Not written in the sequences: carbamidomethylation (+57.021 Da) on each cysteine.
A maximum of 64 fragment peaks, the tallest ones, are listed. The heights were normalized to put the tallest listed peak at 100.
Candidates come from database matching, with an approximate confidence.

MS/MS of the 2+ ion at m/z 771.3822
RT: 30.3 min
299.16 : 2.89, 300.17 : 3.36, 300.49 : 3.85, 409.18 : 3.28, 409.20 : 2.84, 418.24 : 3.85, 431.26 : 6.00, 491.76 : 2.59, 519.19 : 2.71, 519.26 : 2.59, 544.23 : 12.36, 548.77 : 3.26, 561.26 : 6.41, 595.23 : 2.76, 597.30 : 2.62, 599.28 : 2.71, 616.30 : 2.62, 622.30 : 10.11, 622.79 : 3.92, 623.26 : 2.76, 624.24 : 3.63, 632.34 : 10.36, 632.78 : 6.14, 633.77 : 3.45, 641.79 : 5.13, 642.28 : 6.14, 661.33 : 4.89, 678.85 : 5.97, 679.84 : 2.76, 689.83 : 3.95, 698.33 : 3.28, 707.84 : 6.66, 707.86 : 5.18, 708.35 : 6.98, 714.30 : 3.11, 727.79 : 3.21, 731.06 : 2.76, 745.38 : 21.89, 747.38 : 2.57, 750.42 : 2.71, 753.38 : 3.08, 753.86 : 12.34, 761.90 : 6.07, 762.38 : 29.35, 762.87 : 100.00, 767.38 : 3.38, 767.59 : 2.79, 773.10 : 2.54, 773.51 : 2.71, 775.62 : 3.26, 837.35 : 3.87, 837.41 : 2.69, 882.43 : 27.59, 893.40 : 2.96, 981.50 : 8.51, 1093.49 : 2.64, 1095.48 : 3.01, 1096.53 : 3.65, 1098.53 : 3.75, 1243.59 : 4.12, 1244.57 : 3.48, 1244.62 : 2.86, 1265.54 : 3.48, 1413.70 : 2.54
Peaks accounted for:
p-NH3 2+ 762.87
p-H2O 2+ 762.38
y8 882.43
y7 745.38
b5-NH3 544.23
y11 2+ 622.30
y9 981.50
b5 561.26
b12-H2O 2+ 632.78
b12 2+ iso1 642.28
y4 431.26
y12 2+ 678.85
b12 2+ 641.79
y11 1243.59
b13-NH3 2+ 689.83
y10 1096.53
b12-NH3 1265.54
b13 2+ 698.33
y10 2+ 548.77
b3 299.16
b10-H2O 1093.49
y13 1413.70
First choice: QGLFDVHNEANGIK - 99%
Modified residues: none
Formula: C67H104N20O22
Matched intensity: 63%
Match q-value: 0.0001
Observed mass: 1540.750 Da
Specificity: one end was not made by the enzyme
Stretches of unproven order: N8-A10, N11-G12

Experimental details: The sample: organism: Macaca fascicularis; material: sperm. Protease used: trypsin. Which instrument? timsTOF Pro.